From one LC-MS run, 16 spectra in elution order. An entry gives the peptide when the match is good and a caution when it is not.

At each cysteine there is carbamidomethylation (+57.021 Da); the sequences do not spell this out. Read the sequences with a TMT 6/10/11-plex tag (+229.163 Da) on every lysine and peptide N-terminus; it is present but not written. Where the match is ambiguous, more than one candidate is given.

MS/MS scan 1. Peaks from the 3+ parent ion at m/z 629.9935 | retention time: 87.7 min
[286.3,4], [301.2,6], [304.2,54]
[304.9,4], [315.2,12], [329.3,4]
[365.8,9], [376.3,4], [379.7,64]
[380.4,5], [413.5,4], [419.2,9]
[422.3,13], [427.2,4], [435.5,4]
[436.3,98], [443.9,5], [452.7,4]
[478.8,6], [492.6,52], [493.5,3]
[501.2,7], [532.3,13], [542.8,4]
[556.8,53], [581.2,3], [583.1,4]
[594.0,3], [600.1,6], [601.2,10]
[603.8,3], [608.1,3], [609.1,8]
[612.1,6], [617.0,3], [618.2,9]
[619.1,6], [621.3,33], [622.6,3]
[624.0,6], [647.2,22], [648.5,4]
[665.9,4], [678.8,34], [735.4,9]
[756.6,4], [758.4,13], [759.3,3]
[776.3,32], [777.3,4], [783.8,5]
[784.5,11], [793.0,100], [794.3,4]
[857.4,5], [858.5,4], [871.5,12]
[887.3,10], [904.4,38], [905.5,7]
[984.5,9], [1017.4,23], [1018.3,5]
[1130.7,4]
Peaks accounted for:
  304.2 y2 +ER
  419.2 y3 +D
  532.3 y4 +I
  647.2 y5 +D
  776.3 y6 +E
  904.4 y7 +Q
  452.7 y7^2
  1017.4 y8 +L
  1130.7 y9 +L
  329.3 b1 +V
  315.2 b3^2 +YH
  758.4 b4 +Q[+0.9840]
  379.7 b4^2
  871.5 b5 +L
  436.3 b5^2
  984.5 b6 +L
  492.6 b6^2
  556.8 b7^2 +Q
  621.3 b8^2 +E
  678.8 b9^2 +D
  735.4 b10^2 +I
  793.0 b11^2 +D
  857.4 b12^2 +E
  301.2 a1
  777.3 y6 isotope
  905.5 y7 isotope
  1018.3 y8 isotope
Putative peptide: VYHQ[+0.9840]LLQEDIDER
Assignment confidence: 0.95
Modifications: deamidation on Q4
Calculated monoisotopic mass: 1886.9577 Da
Precursor mass error: +0.5 ppm
Matched intensity: 78%
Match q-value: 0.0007
Measured neutral mass: 1886.959 Da

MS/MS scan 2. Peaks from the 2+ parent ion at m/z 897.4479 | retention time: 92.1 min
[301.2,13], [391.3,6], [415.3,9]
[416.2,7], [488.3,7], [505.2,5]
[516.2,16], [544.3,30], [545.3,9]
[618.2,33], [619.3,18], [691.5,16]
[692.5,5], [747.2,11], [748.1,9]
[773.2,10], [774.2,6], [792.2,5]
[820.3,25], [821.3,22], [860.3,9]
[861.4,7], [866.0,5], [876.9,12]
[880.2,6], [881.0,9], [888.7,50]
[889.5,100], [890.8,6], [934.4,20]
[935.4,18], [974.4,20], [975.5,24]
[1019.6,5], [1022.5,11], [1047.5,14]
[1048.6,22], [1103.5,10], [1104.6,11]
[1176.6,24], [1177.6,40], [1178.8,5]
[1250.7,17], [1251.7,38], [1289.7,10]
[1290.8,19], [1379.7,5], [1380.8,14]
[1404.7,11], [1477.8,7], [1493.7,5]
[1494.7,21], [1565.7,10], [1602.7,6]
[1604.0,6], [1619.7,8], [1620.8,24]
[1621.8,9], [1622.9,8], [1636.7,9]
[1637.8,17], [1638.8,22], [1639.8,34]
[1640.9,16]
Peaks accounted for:
  391.3 y3 +SER
  505.2 y4 +N
  618.2 y5 +L
  747.2 y6 +E
  860.3 y7 +I
  974.4 y8 +N
  1103.5 y9 +Q[+0.9840]
  1250.7 y10 +F
  1379.7 y11 +E
  1493.7 y12 +N
  301.2 b1 +A
  415.3 b2 +N
  544.3 b3 +E
  691.5 b4 +F
  820.3 b5 +Q[+0.9840]
  934.4 b6 +N
  1047.5 b7 +I
  1176.6 b8 +E
  1289.7 b9 +L
  1619.7 b12 +NSE
  1602.7 b12-17
  516.2 a3
  792.2 a5
  1019.6 a7
  888.7 precursor-18^2
  545.3 b3 isotope
  619.3 y5 isotope
  692.5 b4 isotope
Putative peptide: ANEFQ[+0.9840]NIELNSER
Assignment confidence: 0.98
Modifications: deamidation on Q5
Calculated monoisotopic mass: 1792.8794 Da
Precursor mass error: +1.0 ppm
Matched intensity: 40%
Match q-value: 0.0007
Species: Paratrimastix pyriformis
Measured neutral mass: 1792.881 Da

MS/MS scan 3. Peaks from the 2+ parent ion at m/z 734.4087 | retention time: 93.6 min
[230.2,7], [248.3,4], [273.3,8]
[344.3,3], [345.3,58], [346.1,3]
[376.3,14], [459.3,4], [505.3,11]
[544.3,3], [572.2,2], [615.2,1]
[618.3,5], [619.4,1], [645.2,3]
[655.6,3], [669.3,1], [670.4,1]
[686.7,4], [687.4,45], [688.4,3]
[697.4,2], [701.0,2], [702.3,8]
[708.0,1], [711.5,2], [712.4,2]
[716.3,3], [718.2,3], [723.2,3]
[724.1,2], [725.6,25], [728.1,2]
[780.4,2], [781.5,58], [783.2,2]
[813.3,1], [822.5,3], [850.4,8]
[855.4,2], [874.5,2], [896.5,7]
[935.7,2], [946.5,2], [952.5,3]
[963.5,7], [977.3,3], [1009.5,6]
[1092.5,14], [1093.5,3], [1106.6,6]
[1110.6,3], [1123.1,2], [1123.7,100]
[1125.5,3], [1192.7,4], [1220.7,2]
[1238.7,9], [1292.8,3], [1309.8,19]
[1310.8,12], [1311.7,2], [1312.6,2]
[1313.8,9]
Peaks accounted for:
  376.3 y1 +K
  505.3 y2 +E
  618.3 y3 +I
  781.5 y4 +Y
  896.5 y5 +D
  1009.5 y6 +L
  1123.7 y7 +N
  345.3 b1 +N[+0.9840]
  459.3 b2 +N
  572.2 b3 +L
  687.4 b4 +D
  850.4 b5 +Y
  963.5 b6 +I
  1092.5 b7 +E
  1106.6 y7-17
  669.3 b4-18
  670.4 b4-17
  946.5 b6-17
  544.3 a3
  822.5 a5
  725.6 precursor-18^2
  619.4 y3 isotope
  688.4 b4 isotope
  1093.5 b7 isotope
Putative peptide: N[+0.9840]NLDYIEK
Assignment confidence: 0.75
Runners-up: NN[+0.9840]LDYIEK, 0.25
Species: Paratrimastix pyriformis
Measured neutral mass: 1466.803 Da

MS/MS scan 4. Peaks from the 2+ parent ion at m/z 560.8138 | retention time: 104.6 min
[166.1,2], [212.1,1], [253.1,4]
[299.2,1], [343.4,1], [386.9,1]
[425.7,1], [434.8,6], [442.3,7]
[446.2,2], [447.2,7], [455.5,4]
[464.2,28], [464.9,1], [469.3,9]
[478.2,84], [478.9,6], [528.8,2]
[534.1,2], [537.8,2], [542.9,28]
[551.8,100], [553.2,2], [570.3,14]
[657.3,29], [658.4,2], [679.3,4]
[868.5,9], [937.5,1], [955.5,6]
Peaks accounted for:
  166.1 y1 +F
  253.1 y2 +S
  464.2 y4 +PN
  679.3 y6 +QS
  442.3 b2 +LV
  570.3 b3 +Q
  657.3 b4 +S
  868.5 b6 +PN
  955.5 b7 +S
  446.2 y4-18
  447.2 y4-17
  534.1 y5-17
  937.5 b7-18
  551.8 precursor-18^2
  658.4 b4 isotope
Putative peptide: LVQSPNSF
Assignment confidence: 0.99
Modifications: only the fixed ones
Calculated monoisotopic mass: 1119.6127 Da
Precursor mass error: +0.3 ppm
Matched intensity: 59%
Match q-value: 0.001
Species: Paratrimastix pyriformis
Measured neutral mass: 1119.613 Da
Termini: one end was not made by the enzyme

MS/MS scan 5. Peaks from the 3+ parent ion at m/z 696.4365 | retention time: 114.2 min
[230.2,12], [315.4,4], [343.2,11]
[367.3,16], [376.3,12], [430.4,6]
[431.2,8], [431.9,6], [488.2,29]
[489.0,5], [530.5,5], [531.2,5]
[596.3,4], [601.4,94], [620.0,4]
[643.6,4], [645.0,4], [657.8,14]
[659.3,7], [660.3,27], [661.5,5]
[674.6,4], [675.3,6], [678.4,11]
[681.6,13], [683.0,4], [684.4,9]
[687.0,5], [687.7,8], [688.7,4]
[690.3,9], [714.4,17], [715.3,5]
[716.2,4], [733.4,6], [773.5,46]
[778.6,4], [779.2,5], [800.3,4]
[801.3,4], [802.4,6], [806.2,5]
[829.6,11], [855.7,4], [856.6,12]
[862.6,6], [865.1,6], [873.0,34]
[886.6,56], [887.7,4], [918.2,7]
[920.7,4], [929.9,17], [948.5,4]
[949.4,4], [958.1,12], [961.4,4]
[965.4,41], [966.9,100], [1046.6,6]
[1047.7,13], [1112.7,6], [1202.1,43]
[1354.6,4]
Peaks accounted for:
  376.3 y1 +K
  367.3 y2^2 +K
  862.6 y3 +E
  431.9 y3^2
  488.2 y4^2 +L
  601.4 y6^2 +PE
  657.8 y7^2 +I
  714.4 y8^2 +L
  779.2 y9^2 +Q[+0.9840]
  829.6 y10^2 +T
  873.0 y11^2 +S
  343.2 b1 +I
  430.4 b2 +S
  660.3 b4 +TQ[+0.9840]
  773.5 b5 +L
  886.6 b6 +I
  1112.7 b8 +PE
  856.6 b11^2 +LEK
  887.7 b6 isotope
Putative peptide: ISTQ[+0.9840]LIPELEKK
Assignment confidence: 0.98
Modifications: deamidation on Q4
Calculated monoisotopic mass: 2086.2858 Da
Precursor mass error: +0.9 ppm
Matched intensity: 48%
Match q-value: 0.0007
Species: Paratrimastix pyriformis
Measured neutral mass: 2086.288 Da

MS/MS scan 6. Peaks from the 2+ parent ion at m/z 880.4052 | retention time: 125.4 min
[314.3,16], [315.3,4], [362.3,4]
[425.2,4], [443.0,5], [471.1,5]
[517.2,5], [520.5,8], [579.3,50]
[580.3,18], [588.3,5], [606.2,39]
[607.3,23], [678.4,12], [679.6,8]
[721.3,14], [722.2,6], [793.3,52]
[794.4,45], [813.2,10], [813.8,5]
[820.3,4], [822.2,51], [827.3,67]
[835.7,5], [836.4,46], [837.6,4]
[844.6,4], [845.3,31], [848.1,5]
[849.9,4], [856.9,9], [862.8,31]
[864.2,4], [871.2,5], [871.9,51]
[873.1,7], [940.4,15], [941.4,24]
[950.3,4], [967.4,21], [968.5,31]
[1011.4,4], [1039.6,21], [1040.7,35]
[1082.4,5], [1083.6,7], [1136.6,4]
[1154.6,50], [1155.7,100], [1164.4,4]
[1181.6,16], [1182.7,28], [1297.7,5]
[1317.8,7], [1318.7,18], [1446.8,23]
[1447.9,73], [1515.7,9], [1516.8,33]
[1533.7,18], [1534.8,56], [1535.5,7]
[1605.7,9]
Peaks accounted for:
  314.3 y3 +SHA
  606.2 y5 +YE
  721.3 y6 +D
  820.3 y7 +V
  967.4 y8 +F
  1082.4 y9 +D
  1181.6 y10 +V
  579.3 b3 +SFD
  678.4 b4 +V
  793.3 b5 +D
  940.4 b6 +F
  1039.6 b7 +V
  1154.6 b8 +D
  1317.8 b9 +Y
  1446.8 b10 +E
  1533.7 b11 +S
  836.4 b12^2 +H
  425.2 y4-18
  588.3 y5-18
  1136.6 b8-18
  1515.7 b11-18
  580.3 b3 isotope
  722.2 y6 isotope
Putative peptide: SFDVDFVDYESHA
Assignment confidence: 0.99
Modifications: only the fixed ones
Calculated monoisotopic mass: 1758.7940 Da
Precursor mass error: +1.1 ppm
Matched intensity: 35%
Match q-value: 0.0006
Species: Paratrimastix pyriformis
Measured neutral mass: 1758.796 Da
Termini: one end was not made by the enzyme

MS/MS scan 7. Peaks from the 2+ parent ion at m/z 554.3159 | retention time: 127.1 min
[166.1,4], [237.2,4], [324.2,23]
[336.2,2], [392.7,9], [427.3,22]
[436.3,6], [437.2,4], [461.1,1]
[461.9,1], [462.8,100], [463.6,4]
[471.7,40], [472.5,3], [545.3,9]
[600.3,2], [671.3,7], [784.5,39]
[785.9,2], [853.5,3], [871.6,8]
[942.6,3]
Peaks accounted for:
  166.1 y1 +F
  237.2 y2 +A
  324.2 y3 +S
  600.3 b3 +EQL
  671.3 b4 +A
  784.5 b5 +I
  871.6 b6 +S
  942.6 b7 +A
  853.5 b6-18
  545.3 precursor-18^2
Putative peptide: EQLAISAF
Assignment confidence: 0.99
Modifications: only the fixed ones
Calculated monoisotopic mass: 1106.6175 Da
Precursor mass error: -0.2 ppm
Matched intensity: 34%
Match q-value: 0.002
Species: Paratrimastix pyriformis
Measured neutral mass: 1106.617 Da
Termini: one end was not made by the enzyme

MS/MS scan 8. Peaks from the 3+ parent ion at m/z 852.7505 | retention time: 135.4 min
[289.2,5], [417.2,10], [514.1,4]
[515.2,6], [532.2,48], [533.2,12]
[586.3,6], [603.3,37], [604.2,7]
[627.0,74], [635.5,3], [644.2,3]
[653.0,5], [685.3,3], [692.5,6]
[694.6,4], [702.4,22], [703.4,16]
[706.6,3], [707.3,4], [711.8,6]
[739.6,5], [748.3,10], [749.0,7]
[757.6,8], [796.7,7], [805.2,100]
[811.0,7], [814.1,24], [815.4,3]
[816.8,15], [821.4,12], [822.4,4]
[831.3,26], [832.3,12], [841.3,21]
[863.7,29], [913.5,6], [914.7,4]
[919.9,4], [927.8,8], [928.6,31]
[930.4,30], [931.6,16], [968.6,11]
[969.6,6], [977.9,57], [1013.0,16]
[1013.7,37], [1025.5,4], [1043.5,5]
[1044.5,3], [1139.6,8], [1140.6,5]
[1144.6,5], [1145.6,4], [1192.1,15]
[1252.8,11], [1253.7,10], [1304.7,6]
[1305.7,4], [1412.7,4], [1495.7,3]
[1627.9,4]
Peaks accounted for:
  289.2 y2 +NR
  417.2 y3 +Q
  532.2 y4 +D
  603.3 y5 +A
  702.4 y6 +V
  831.3 y7 +E
  930.4 y8 +V
  1043.5 y9 +I
  1144.6 y10 +T
  1304.7 y11 +C
  653.0 y11^2
  821.4 b5
  1139.6 b8 +FGN
  1252.8 b9 +L
  627.0 b9^2
  1412.7 b10 +C
  814.1 b12^2 +TI
  863.7 b13^2 +V
  927.8 b14^2 +E
  977.9 b15^2 +V
  1013.0 b16^2 +A
  514.1 y4-18
  515.2 y4-17
  586.3 y5-17
  685.3 y6-17
  1495.7 b11-18
  748.3 b11-18^2
  805.2 b12-18^2
  968.6 b15-18^2 or b6
  533.2 y4 isotope
  604.2 y5 isotope
  822.4 b5 isotope
  832.3 y7 isotope
  931.6 y8 isotope
  1044.5 y9 isotope
  1140.6 b8 isotope
  1253.7 b9 isotope
  1305.7 y11 isotope
Putative peptide: NYGQEFGNLCTIVEVADQNR
Assignment confidence: 0.99
Modifications: only the fixed ones
Calculated monoisotopic mass: 2555.2277 Da
Precursor mass error: +0.8 ppm
Matched intensity: 74%
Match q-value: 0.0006
Species: Paratrimastix pyriformis
Measured neutral mass: 2555.230 Da
Termini: one end was not made by the enzyme

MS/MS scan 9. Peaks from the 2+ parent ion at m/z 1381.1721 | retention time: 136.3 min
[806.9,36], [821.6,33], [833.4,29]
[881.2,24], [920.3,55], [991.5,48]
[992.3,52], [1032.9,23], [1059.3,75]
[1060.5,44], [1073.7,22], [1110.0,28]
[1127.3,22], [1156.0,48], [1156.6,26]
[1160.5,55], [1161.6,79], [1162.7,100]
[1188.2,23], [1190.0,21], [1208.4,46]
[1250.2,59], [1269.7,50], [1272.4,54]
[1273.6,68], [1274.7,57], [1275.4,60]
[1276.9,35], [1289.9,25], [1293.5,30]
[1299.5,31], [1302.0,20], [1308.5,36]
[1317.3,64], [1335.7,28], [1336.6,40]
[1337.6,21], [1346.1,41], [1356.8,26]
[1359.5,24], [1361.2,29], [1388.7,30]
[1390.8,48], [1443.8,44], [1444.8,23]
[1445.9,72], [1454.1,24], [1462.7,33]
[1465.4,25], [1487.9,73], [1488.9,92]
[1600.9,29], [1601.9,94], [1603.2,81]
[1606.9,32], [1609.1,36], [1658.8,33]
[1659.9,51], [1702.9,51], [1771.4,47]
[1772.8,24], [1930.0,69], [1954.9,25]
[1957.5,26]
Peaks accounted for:
  833.4 y8
  1059.3 y10 +PE
  1160.5 y11 +T
  1273.6 y12 +I
  1443.8 y14 +AV
  1606.9 y15 +Y
  1954.9 y18 +NAY
  1188.2 y21^2 +MCE
  920.3 b6
  991.5 b7 +A
  1388.7 b10 +YYA
  1600.9 b12 +VI
  1299.5 b9-18
  1060.5 y10 isotope
  1274.7 y12 isotope
  1444.8 y14 isotope
Putative peptide: VGMCENAYYAVITPEGCASILGR isolated at M+1
Assignment confidence: 0.99
Modifications: only the fixed ones
Calculated monoisotopic mass: 2759.3284 Da
Matched intensity: 24%
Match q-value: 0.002
Species: Paratrimastix pyriformis
Measured neutral mass: 2760.330 Da (M+1 peak)

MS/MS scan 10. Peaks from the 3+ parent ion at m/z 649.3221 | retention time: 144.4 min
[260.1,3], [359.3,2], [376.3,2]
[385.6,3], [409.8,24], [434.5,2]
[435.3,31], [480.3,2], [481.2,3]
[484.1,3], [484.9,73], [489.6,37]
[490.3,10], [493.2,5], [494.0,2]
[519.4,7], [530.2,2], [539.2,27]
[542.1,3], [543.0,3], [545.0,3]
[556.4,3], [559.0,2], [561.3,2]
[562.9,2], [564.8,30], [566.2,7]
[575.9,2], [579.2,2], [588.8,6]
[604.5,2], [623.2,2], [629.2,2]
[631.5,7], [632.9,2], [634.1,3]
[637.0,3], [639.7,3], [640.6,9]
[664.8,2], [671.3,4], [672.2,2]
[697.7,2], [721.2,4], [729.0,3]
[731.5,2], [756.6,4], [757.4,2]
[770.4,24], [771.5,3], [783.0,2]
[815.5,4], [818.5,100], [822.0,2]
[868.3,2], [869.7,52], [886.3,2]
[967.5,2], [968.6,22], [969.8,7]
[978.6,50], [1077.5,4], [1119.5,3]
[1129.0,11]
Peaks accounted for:
  490.3 y4
  721.2 y6 +AC
  818.5 y7 +P
  409.8 y7^2
  978.6 y8 +C
  489.6 y8^2
  1077.5 y9 +V
  539.2 y9^2
  588.8 y10^2 +V
  671.3 b3 +FFF
  770.4 b4 +V
  869.7 b5 +V
  435.3 b5^2
  968.6 b6 +V
  484.9 b6^2
  1129.0 b7 +C
  564.8 b7^2
  729.0 b10^2 +PAC
  672.2 b3 isotope
  771.5 b4 isotope
  969.8 b6 isotope
Putative peptide: FFFVVVCPACDAER
Assignment confidence: 0.99
Modifications: only the fixed ones
Calculated monoisotopic mass: 1944.9429 Da
Precursor mass error: +0.8 ppm
Matched intensity: 80%
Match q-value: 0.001
Species: Paratrimastix pyriformis
Measured neutral mass: 1944.944 Da
Termini: one end was not made by the enzyme

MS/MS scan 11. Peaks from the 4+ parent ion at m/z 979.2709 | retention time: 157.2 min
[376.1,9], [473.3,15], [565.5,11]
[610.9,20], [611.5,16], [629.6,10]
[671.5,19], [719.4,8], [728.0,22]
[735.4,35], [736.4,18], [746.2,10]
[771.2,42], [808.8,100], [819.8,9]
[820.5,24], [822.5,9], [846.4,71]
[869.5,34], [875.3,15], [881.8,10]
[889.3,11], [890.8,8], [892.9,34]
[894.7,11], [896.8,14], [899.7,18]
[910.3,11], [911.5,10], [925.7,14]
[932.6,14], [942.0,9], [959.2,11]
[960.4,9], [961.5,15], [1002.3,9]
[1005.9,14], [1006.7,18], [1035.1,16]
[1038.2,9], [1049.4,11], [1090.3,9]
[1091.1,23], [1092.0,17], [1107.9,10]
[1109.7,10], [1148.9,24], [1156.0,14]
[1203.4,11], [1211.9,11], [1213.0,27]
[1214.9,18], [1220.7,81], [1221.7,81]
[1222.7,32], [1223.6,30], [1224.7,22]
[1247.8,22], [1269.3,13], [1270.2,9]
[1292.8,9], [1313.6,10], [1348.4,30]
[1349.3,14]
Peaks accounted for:
  889.3 y7
  1220.7 y10 +PAY
  610.9 y10^2
  1090.3 y19^2
  565.5 b8^2
  932.6 b15^2
  1091.1 b18^2 +FGL
  1156.0 b19^2 +E
  671.5 b10^2 or y5-17
Putative peptide: TIESIVTRPDPEAPQFGLELISAPAYNSVQ[+0.9840]WVR
Assignment confidence: 0.45
Runners-up: TIESIVTRPDPEAPQFGLELISAPAYN[+0.9840]SVQWVR, 0.35
Measured neutral mass: 3913.054 Da

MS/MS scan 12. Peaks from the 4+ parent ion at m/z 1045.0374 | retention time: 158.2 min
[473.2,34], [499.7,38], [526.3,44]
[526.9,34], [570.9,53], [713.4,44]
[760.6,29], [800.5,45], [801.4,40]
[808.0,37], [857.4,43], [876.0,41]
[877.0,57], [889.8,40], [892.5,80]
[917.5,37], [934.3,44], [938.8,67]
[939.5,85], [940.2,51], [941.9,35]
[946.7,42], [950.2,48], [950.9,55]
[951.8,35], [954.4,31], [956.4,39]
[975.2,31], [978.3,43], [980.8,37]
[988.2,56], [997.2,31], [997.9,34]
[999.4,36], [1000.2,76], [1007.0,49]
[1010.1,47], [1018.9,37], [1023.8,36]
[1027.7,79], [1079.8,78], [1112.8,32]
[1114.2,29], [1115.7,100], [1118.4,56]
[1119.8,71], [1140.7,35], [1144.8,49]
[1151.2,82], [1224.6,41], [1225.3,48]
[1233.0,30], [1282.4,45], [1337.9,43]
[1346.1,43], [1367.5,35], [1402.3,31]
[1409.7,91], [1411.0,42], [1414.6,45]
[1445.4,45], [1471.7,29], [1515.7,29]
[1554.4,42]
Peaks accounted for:
  1115.7 y19^2
  1151.2 y20^2 +A
  1224.6 y21^2 +F
  1346.1 y23^2 +QN
  1409.7 y24^2 +Q
  1445.4 y25^2 +A
  1554.4 y27^2 +AF
  1140.7 b10
  760.6 y6-18
Putative peptide: ILVGLGDTAAFAQQNFAAFEMPTQPAPPREPYN[+0.9840]IDR isolated at M+1
Assignment confidence: 0.50
Runners-up: ILVGLGDTAAFAQQNFAAFEMPTQPAPPREPYNIDR isolated at M+2, 0.15
Measured neutral mass: 4176.120 Da (M+1 peak)

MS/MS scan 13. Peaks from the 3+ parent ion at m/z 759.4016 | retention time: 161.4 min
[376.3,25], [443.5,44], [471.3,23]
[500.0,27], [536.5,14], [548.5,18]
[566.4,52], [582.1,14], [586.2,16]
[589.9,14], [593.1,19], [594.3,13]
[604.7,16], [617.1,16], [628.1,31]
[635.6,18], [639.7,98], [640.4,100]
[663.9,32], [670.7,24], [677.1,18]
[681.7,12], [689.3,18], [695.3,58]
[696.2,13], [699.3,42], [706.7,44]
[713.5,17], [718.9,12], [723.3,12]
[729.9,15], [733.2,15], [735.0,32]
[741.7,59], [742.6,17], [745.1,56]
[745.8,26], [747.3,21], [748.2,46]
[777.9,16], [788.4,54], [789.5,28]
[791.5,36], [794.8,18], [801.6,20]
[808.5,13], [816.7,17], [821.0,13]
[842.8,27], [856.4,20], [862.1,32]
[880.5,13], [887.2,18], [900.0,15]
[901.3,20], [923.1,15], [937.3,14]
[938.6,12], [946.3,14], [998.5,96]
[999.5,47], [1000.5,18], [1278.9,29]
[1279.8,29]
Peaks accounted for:
  566.4 y4
  695.3 y5 +E
  808.5 y6 +L
  937.3 y7 +E
  639.7 y10^2 +PIM
  745.1 y12^2 +PI
  801.6 y13^2 +L
  788.4 b6
  998.5 b8 +PI
  548.5 b9^2 +P
  604.7 b10^2 +I
  670.7 b11^2 +M
  735.0 b12^2 +E
  791.5 b13^2 +L
  696.2 y5 isotope
  789.5 b6 isotope
  999.5 b8 isotope
Putative peptide: SVDSGLPIPIMELEPYMR
Assignment confidence: 0.90
Modifications: only the fixed ones
Calculated monoisotopic mass: 2275.1795 Da
Precursor mass error: +1.5 ppm
Matched intensity: 38%
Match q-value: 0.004
Species: Paratrimastix pyriformis
Measured neutral mass: 2275.183 Da
Termini: one end was not made by the enzyme

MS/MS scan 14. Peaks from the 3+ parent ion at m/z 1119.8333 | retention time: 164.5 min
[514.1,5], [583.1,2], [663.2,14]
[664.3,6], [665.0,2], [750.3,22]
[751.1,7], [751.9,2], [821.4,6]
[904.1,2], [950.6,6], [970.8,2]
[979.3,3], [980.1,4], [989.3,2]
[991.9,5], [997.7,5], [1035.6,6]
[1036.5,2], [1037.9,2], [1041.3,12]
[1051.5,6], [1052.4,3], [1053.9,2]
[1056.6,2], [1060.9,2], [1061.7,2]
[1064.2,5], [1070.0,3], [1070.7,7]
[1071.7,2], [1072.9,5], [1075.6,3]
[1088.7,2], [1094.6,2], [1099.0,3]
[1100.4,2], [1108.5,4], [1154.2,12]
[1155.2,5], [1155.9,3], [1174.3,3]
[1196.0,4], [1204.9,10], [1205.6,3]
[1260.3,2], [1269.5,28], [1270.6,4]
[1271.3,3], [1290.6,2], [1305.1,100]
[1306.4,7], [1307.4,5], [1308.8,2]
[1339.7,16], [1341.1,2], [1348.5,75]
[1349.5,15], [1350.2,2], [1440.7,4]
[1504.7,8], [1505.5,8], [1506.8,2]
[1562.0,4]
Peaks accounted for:
  663.2 y6
  750.3 y7 +S
  821.4 y8 +A
  950.6 y9 +E
  1051.5 y10 +T
  1154.2 b17^2
  1204.9 b18^2 +T
  1269.5 b19^2 +E
  1348.5 b21^2 +AS
  1504.7 b24^2 +PSE
  664.3 y6 isotope
  751.1 y7 isotope
  1052.4 y10 isotope
Putative peptide: EEELGEEEVDDGFLHWYTEASPSELSM
Assignment confidence: 0.90
Modifications: only the fixed ones
Calculated monoisotopic mass: 3356.4758 Da
Precursor mass error: +0.7 ppm
Matched intensity: 41%
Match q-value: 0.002
Species: Paratrimastix pyriformis
Measured neutral mass: 3356.478 Da
Termini: one end was not made by the enzyme

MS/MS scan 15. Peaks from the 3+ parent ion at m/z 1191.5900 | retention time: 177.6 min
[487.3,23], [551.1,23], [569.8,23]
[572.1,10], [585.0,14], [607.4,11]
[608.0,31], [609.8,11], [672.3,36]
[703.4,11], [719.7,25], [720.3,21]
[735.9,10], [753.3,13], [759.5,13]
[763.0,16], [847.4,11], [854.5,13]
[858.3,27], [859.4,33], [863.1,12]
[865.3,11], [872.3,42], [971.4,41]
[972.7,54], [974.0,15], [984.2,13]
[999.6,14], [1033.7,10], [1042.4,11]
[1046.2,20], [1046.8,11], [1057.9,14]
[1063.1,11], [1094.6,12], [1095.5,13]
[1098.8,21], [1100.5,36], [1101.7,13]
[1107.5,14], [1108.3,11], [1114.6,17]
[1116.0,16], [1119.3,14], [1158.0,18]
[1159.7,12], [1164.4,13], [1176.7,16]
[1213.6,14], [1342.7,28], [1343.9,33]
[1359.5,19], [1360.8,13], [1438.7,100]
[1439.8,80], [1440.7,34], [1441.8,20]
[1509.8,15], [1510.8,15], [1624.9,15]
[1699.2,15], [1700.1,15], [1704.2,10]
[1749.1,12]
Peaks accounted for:
  858.3 y6
  971.4 y7 +I
  1438.7 y11
  1509.8 y12 +A
  759.5 b5
  872.3 b6 +L
  1100.5 b8 +VE
  1213.6 b9 +I
  1342.7 b10 +E
  1699.2 b27^2
  854.5 b6-18
  551.1 y4-18 or b8^2
  1116.0 b18^2 or y18^2
  1101.7 b8 isotope
  1439.8 y11 isotope
  1510.8 y12 isotope
Putative peptide: ISEEALVEIEYIESDLAPLEQICECPHR isolated at M+1
Assignment confidence: 0.90
Modifications: only the fixed ones
Calculated monoisotopic mass: 3570.7425 Da
Matched intensity: 37%
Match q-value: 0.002
Species: Paratrimastix pyriformis
Measured neutral mass: 3571.748 Da (M+1 peak)

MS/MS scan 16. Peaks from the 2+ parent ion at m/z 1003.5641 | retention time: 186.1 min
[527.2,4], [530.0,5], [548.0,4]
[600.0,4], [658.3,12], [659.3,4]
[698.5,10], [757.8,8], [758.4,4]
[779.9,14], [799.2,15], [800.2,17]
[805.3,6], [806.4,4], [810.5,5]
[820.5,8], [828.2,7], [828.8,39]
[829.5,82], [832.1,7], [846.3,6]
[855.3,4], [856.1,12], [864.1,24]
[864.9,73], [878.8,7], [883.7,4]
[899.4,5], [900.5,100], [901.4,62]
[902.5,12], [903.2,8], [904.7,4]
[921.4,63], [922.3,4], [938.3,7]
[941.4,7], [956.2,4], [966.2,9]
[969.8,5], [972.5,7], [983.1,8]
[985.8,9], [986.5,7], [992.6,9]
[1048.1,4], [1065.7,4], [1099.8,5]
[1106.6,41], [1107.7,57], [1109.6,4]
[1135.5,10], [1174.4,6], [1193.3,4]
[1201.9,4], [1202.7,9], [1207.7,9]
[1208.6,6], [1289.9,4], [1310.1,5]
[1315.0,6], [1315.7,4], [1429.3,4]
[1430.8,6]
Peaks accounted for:
  805.3 y7
  1106.6 y10 +PGF
  1207.7 y11 +T
  698.5 b5
  900.5 b7 +TT
  1201.9 b10 +PGF
  992.6 y9-17
  883.7 b7-17
  806.4 y7 isotope
  901.4 b7 isotope
  1208.6 y11 isotope
Putative peptide: ALANVTTPGFLDQVALF
Assignment confidence: 0.65
Measured neutral mass: 2005.114 Da

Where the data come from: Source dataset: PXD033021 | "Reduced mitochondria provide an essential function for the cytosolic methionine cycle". The material is from Paratrimastix pyriformis. Conditions of this sample: material: cells; tmt channels: differential centrifugation subcellular fractions (LOPIT). The sample was digested using trypsin. For these measurements the instrument was Orbitrap Fusion and fragmentation was done by CID. Fragment tolerance: 0.5 m/z.